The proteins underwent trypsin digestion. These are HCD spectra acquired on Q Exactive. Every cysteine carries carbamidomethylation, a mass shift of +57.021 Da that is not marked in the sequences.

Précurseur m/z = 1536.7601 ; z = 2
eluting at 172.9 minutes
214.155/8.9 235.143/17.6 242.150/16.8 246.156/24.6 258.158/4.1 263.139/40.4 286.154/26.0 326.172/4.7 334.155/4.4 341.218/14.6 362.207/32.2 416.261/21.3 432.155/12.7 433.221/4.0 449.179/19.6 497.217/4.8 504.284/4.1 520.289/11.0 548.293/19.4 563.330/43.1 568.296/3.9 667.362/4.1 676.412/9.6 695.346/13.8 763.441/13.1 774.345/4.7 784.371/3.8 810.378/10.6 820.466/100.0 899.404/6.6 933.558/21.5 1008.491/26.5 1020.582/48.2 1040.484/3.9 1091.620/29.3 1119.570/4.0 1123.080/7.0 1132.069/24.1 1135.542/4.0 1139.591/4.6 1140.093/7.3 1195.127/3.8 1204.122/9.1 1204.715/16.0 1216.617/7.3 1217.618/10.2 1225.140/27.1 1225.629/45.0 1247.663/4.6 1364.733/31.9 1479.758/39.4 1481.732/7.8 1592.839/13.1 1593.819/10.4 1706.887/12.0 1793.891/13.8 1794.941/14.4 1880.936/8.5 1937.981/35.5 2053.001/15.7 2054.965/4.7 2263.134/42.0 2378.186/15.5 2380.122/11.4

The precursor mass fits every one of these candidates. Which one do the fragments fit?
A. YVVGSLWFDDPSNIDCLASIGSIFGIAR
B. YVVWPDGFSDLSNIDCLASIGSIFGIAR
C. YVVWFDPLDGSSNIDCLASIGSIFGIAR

C

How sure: 99%
Peak labels:
820.466,y8+
1020.582,y10+
563.330,y5+
2263.134,y22+
263.139,b2+
1479.758,y14+
1937.981,y19+
362.207,b3+
1364.733,y13+
1091.620,y11+
286.154,internal VW
246.156,y2+
1132.069,y22++
933.558,y9+
416.261,y4+
449.179,internal WFD
235.143,a2+
242.150,internal GIA
1204.715,y12+
2053.001,y20+
2378.186,y23+
695.346,b5+
763.441,y7+
1592.839,y15+
1706.887,y16+
810.378,b6+
676.412,y6+
1880.936,y18+
326.172,internal DPL
334.155,internal WF
258.158,internal VW-CO
667.362,a5+
433.221,internal VWF
1135.542,b9+